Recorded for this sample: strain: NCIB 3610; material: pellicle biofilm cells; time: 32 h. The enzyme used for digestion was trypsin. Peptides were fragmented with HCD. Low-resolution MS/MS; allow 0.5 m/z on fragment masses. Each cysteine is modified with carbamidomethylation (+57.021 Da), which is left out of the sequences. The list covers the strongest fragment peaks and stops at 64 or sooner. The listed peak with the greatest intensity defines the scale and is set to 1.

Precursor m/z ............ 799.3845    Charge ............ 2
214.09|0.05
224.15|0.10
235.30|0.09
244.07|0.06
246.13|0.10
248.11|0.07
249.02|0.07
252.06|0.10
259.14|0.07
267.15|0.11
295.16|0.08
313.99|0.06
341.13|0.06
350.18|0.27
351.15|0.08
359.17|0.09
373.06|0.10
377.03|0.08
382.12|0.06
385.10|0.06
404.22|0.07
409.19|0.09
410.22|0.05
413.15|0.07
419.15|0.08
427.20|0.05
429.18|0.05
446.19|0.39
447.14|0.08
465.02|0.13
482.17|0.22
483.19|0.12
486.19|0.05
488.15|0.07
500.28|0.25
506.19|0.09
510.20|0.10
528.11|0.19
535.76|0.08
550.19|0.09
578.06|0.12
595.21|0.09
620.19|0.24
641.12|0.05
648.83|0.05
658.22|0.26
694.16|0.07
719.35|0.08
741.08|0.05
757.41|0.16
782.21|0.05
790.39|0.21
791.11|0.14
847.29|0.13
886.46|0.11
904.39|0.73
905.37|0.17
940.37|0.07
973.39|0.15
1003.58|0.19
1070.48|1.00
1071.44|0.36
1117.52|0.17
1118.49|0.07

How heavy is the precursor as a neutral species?
First m/z − 1.00728, then × 2: 1596.754 Da.

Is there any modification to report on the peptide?
No, nothing to report.

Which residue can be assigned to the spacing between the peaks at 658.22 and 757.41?
Observed difference: 99.19. Matching residue: valine (V). Residue mass: 99.07.

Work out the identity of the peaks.
246.13 (y2), 359.17 (y3), 446.19 (y4), 658.22 (y6), 757.41 (y7), 886.46 (y8), 973.39 (y9), 1070.48 (y10), 535.76 (y10++), 528.11 (b4), 940.37 (b8), 620.19 (b11++), 341.13 (y3-H2O), 429.18 (y4-NH3), 259.14 (b2-H2O), 373.06 (b3-H2O), 510.20 (b4-H2O), 694.16 (b6-H2O), 249.02 (a2), 790.39 (parent-H2O++), 447.14 (y4 M+1), 1071.44 (y10 M+1)

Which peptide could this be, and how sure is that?
EFNHPSEVPDSLAR, 0.99

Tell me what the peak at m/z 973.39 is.
The ion y9 gives the peak at m/z 973.39; it corresponds to the last 9 residues (SEVPDSLAR), charge 1+.

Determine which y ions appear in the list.
y2, y3, y4, y6, y7, y8, y9 and y10.

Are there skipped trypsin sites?
It has none.

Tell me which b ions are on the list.
b4, b8 and b11.